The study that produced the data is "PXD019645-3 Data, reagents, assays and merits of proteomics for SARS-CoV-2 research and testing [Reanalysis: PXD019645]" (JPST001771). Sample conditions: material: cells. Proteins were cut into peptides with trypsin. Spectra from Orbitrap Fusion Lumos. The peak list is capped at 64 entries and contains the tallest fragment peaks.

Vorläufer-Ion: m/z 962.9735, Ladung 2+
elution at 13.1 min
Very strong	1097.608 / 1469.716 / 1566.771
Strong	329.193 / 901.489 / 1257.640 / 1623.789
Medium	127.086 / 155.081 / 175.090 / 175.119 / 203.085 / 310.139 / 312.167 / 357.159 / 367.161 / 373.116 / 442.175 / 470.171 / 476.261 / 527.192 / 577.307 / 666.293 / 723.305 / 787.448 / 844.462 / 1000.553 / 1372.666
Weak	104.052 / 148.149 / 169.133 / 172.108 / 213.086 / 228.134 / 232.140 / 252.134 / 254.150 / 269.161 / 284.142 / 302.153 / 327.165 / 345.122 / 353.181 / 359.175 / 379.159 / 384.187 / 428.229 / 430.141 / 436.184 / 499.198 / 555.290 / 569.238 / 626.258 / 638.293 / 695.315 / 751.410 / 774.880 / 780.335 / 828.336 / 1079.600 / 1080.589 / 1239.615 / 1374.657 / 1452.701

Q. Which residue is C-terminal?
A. The residue is arginine (R).

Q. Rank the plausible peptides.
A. MAVGPPDC[+57.0215]PVGGPLTFPGR
P(correct): 0.99

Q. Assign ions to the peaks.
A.
175.12,y1
232.14,y2
329.19,y3
476.26,y4
577.31,y5
787.45,y7
844.46,y8
901.49,y9
1000.55,y10
1097.61,y11
1257.64,y12
1372.67,y13
1469.72,y14
1566.77,y15
1623.79,y16
203.09,b2
302.15,b3
359.18,b4
828.34,b8
312.17,y3-NH3
1079.60,y11-H2O
1080.59,y11-NH3
1452.70,y14-NH3
774.88,y15-H2O++
284.14,b3-H2O
175.09,a2
127.09,int GP-CO
155.08,int GP
213.09,int PD
228.13,int AVG
252.13,int GPP
254.15,int VGP
310.14,int PPD
357.16,int C[+57.0215]PV
367.16,int GPPD
373.12,int PDC[+57.0215]
470.17,int PPDC[+57.0215]
569.24,int PDC[+57.0215]PV
626.26,int PDC[+57.0215]PVG
666.29,int PPDC[+57.0215]PV
104.05,M immonium

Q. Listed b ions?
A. b2, b3, b4 and b8.

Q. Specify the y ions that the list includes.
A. y1, y2, y3, y4, y5, y7, y8, y9, y10, y11, y12, y13, y14, y15 and y16.

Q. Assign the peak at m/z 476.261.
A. The ion y4 accounts for m/z 476.261: the last 4 residues (FPGR), charge 1+.